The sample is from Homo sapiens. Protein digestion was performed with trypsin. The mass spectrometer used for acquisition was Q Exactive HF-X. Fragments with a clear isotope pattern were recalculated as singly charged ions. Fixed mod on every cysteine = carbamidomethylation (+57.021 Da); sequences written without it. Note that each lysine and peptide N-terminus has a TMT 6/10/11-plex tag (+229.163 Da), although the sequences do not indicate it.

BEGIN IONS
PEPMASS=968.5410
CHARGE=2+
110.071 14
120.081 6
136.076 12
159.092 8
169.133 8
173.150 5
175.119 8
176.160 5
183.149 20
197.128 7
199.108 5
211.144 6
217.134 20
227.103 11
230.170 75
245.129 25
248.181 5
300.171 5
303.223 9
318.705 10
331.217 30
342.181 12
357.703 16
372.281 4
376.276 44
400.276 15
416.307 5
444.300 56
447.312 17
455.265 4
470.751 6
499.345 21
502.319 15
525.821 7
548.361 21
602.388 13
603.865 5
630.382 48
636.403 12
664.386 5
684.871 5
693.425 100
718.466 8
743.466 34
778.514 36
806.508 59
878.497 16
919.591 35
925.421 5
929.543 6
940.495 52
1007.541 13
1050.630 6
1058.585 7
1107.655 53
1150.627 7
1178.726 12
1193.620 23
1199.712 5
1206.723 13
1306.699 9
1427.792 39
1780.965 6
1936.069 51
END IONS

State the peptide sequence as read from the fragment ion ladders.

The precursor m/z of 968.5410 at charge 2+ translates to a neutral mass of 1935.067 Da.

y series | from C-terminus | start H2O + H+ (19.018):
y1 376.276: +357.258 = K(+229.16)
y2 447.312: +71.036 = A
y3 548.361: +101.049 = T
y5 718.466: +170.105 = a gap consistent with A + V, or G + L/I
y6 878.497: +160.031 = C(+57.02)
y7 1007.541: +129.044 = E
y8 1193.620: +186.079 = W
y9 1306.699: +113.079 = L/I
From the last y ion to the intact peptide (MH+): 629.38 = an unassigned stretch

The b series is read from the N-terminus and starts from a proton (1.007):
b1 331.217: +330.210 = T with the terminal +229.16
b2 444.300: +113.083 = L/I
b3 630.382: +186.082 = W
b4 743.466: +113.084 = L/I
b5 929.543: +186.077 = W
b6 1058.585: +129.042 = E

So far the sequence reads TLWLWEC<170.105>TAK, with masses in place of the unread parts. I and L are not distinguished.

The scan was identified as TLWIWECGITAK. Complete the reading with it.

Gap 170.105 -> GI (170.106)
Peptide mass: 1935.069 Da (calculated).

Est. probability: 0.99
Identified fragments: immonium W 159.092, whole tag 230.170, a1 303.223, b1 331.217, y1 376.276, a2 416.307, b2 444.300, y2 447.312, y3 548.361, a3 602.388, b3 630.382, y5 718.466, b4 743.466, y6 878.497, b5 929.543, y7 1007.541, b6 1058.585, y8 1193.620, y9 1306.699, precursor 1936.069